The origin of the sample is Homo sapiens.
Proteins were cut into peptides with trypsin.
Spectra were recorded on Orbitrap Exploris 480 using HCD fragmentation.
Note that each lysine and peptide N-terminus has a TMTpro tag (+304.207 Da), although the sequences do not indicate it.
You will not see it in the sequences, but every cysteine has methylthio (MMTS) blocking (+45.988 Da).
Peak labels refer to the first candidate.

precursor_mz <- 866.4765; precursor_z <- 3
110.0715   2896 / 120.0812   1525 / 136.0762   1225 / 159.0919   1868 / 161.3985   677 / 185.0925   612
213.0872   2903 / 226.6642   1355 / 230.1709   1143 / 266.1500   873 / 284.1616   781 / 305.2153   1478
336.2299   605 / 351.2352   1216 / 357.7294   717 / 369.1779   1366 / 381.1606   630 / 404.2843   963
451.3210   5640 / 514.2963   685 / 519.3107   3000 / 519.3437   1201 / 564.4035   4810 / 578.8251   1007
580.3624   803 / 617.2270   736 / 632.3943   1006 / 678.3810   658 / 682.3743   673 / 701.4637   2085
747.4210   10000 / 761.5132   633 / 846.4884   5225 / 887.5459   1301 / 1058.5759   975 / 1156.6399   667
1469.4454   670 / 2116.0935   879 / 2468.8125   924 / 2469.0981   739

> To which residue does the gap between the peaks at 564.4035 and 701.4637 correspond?
Spacing 137.0602 -> histidine (H), residue mass 137.0589.

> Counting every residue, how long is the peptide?
The peptide is 18 residues long.

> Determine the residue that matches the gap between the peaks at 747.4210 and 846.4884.
Subtraction gives 99.0674, which matches the residue mass of valine (V) (99.0684).

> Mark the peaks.
110.0715 imm(H), 159.0919 imm(W), 185.0925 internal PD-CO, 213.0872 internal PD, 305.2153 cleaved tag, 351.2352 y3^2+, 369.1779 internal PDVG, 404.2843 b1, 451.3210 y1, 519.3107 b2, 564.4035 y2, 578.8251 y7^2+, 632.3943 b3, 701.4637 y3, 747.4210 b4, 846.4884 b5, 887.5459 y4, 1058.5759 b7, 1156.6399 y7

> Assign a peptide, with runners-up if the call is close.
VDIDVPDVGVQGPDWHLK (0.99)

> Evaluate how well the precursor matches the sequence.
Error in ppm: -2.7 (calculated m/z 866.4788).